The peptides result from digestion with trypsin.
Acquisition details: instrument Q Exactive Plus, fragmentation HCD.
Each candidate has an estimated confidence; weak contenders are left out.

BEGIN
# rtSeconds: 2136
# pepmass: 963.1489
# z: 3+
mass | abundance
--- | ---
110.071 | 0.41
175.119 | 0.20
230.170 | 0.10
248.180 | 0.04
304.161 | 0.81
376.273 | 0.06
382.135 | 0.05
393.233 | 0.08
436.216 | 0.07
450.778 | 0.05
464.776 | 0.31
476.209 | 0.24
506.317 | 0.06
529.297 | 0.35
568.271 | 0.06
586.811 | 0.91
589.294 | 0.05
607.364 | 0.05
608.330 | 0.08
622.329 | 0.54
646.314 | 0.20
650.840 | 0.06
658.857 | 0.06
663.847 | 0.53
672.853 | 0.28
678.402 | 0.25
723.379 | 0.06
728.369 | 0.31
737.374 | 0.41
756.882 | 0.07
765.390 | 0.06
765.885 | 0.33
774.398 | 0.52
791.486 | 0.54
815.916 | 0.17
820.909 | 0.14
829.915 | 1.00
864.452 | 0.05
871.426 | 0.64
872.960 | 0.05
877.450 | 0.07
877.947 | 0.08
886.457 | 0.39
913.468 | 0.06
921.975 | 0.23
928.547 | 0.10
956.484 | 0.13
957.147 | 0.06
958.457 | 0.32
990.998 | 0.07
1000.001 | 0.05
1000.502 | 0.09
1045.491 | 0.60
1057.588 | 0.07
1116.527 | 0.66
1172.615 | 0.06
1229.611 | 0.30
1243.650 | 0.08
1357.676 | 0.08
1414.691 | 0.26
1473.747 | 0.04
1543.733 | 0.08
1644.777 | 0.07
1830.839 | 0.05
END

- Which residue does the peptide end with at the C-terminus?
  Arginine (R)

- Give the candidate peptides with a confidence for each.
  (tmt)-YLTALHEDATEGQLASSPQGLGDER
Confidence: 99%

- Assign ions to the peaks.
  110.071 = imm H; 175.119 = y1; 230.170 = whole tag; 304.161 = y2; 382.135 = internal HED; 393.233 = b1; 436.216 = y8²⁺; 464.776 = b6²⁺; 476.209 = y4; 506.317 = b2; 529.297 = b7²⁺; 568.271 = internal PQGLGD; 586.811 = b8²⁺; 589.294 = y5; 607.364 = b3; 622.329 = b9²⁺; 646.314 = y6; 663.847 = b10-H2O²⁺; 672.853 = b10²⁺; 678.402 = b4; 728.369 = b11-H2O²⁺; 737.374 = b11²⁺; 756.882 = b12-H2O²⁺; 765.885 = b12²⁺; 791.486 = b5; 820.909 = b13-H2O²⁺; 829.915 = b13²⁺; 871.426 = y8; 877.450 = b14-H2O²⁺; 877.947 = b14-NH3²⁺; 886.457 = b14²⁺; 913.468 = b15-NH3²⁺; 921.975 = b15²⁺; 928.547 = b6; 956.484 = b16-H2O²⁺; 957.147 = parent-H2O³⁺; 958.457 = y9; 1000.001 = b17-H2O²⁺; 1000.502 = b17-NH3²⁺; 1045.491 = y10; 1057.588 = b7; 1116.527 = y11; 1172.615 = b8; 1229.611 = y12; 1243.650 = b9; 1357.676 = y13; 1414.691 = y14; 1473.747 = b11; 1543.733 = y15; 1644.777 = y16; 1830.839 = y18

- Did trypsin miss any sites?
  It has none.